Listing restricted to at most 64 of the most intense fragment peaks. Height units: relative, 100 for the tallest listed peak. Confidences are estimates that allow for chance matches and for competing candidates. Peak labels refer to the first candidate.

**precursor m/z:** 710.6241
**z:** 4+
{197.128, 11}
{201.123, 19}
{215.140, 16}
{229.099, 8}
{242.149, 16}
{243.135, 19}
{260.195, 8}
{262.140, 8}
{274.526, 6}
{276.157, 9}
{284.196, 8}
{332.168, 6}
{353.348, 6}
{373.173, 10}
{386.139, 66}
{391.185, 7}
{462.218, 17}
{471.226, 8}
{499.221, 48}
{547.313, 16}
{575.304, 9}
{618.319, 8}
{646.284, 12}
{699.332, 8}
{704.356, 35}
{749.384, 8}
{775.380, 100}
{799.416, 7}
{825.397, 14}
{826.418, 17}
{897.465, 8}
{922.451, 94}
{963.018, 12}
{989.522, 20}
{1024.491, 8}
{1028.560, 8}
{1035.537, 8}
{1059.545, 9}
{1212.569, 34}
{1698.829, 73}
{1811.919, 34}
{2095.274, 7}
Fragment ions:
mz,ion
260.195,y2 +IK
547.313,y5 +ASE
825.397,y7 +YD
1024.491,y9 +AQ
1212.569,y11 +ST
1698.829,y15
1811.919,y16 +L
242.149,b3 +GAL
1028.560,b11
897.465,b10-H2O
284.196,int. ILG
Best match: GALSGSLETVILGLMK[Carbamidomethyl]STAQYDASEIK
ID confidence: very low
Not ruled out: GALSGSLETVILGLM[Carbamidomethyl]KSTAQYDASEIK - very low

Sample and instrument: The sample was prepared from Danio rerio. The peptides result from digestion with trypsin. Recorded on Q Exactive HF. Peaks come from MaxQuant's processed lists, in which most multiply charged fragments are given as 1+.